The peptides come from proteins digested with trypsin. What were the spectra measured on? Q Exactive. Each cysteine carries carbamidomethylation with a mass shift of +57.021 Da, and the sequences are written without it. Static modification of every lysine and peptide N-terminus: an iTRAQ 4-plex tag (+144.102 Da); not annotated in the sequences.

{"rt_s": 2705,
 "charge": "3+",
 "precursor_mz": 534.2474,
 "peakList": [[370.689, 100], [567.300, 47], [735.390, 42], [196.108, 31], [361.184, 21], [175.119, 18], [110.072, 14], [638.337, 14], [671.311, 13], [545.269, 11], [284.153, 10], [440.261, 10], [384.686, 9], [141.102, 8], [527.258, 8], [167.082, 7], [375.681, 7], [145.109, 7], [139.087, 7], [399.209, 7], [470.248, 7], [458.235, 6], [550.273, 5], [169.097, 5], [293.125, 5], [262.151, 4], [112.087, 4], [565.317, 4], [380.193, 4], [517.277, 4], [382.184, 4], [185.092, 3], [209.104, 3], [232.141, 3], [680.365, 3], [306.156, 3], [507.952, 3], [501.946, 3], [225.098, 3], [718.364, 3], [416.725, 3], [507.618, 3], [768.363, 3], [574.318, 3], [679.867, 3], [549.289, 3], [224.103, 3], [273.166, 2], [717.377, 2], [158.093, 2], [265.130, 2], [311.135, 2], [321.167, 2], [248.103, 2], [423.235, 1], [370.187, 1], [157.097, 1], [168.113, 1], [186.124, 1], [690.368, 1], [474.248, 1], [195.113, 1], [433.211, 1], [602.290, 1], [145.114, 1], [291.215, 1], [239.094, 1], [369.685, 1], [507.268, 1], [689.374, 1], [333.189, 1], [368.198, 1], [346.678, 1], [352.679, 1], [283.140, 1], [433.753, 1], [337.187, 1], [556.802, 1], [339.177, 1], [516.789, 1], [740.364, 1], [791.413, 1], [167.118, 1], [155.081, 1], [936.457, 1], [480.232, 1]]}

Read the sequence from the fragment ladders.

Precursor record: m/z 534.2474 | charge 3+ | neutral mass 1599.720 Da.

y series, read from the C-terminus, beginning at water plus a proton (19.018):
y1 175.119: +156.101 = R
y2 262.151: +87.032 = S
y3 399.209: +137.058 = H
y4 470.248: +71.039 = A
y5 567.300: +97.052 = P
y6 638.337: +71.037 = A
y7 735.390: +97.053 = P
Going from the last y ion to the whole peptide (MH+): 865.34 = an unassigned stretch

Starting from a proton (1.007), the b series reads from the N-terminus:
b1 232.141: +231.134 = S with the terminal +144.10
b2 361.184: +129.043 = E
b3 458.235: +97.051 = P
b4 545.269: +87.034 = S
b5 602.290: +57.021 = G

From b 602.290, y 735.390 and the neutral mass: 264.05 = an unassigned stretch

Together the steps give SEPSG[gap 264.05]PAPAHSR, with each open stretch written as its mass.

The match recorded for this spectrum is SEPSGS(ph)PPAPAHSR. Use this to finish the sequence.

S(ph)P weighs 264.051, for the gap of 264.05.
Peptide mass: 1599.716 Da (calculated).

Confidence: near certain
Annotated peaks:
mz,ion
567.300,y5
735.390,y7
361.184,b2
175.119,y1
110.072,Imm-H
638.337,y6
671.311,b6-H3PO4
545.269,b4
284.153,y5 2+
141.102,PA-CO internal
527.258,b4-H2O
167.082,PS-H2O internal
145.109,cleaved tag
399.209,y3
470.248,y4
458.235,b3
550.273,y5-NH3
169.097,PA internal
262.151,y2
112.087,Imm-R-NH3
517.277,a4
382.184,y3-NH3
185.092,PS internal
209.104,AH internal
232.141,b1
306.156,PAH internal
225.098,HS internal
718.364,y7-NH3
416.725,y8 2+
768.363,b7-H3PO4
549.289,y5-H2O
717.377,y7-H2O
158.093,y1-NH3
157.097,PS-CO internal
474.248,PAPAH internal
195.113,PP internal
602.290,b5
333.189,a2
368.198,y7 2+
337.187,PAPA internal
167.118,PP-CO internal
936.457,b9-H3PO4